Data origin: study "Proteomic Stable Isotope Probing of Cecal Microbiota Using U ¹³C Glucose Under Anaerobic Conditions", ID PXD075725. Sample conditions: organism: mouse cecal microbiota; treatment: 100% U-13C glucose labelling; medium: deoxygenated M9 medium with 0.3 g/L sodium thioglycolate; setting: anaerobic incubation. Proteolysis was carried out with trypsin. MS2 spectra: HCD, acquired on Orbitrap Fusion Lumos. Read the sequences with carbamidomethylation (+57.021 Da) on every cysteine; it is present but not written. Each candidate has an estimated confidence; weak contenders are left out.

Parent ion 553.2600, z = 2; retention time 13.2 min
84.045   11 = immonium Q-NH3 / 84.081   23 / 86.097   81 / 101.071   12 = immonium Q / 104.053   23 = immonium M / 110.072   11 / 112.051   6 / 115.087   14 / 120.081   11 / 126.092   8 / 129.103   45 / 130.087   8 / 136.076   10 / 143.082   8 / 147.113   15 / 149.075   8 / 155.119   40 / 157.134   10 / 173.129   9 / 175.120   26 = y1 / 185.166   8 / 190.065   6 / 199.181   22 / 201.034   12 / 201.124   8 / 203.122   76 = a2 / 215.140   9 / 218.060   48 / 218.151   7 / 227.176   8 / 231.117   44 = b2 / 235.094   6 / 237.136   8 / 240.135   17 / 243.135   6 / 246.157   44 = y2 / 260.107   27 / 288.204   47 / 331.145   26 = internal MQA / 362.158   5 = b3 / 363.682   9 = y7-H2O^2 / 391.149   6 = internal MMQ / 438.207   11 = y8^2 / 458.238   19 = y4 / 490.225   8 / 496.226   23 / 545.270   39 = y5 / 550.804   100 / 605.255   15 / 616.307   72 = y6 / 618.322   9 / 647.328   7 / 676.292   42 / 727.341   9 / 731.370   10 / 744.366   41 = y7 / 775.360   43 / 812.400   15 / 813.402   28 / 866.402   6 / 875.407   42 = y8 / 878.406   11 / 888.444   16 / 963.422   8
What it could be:
  VMMQASPDAR (0.99)
PTMs: none | Molecular formula: C44H76N14O15S2 | Monoisotopic mass: 1104.5056 Da | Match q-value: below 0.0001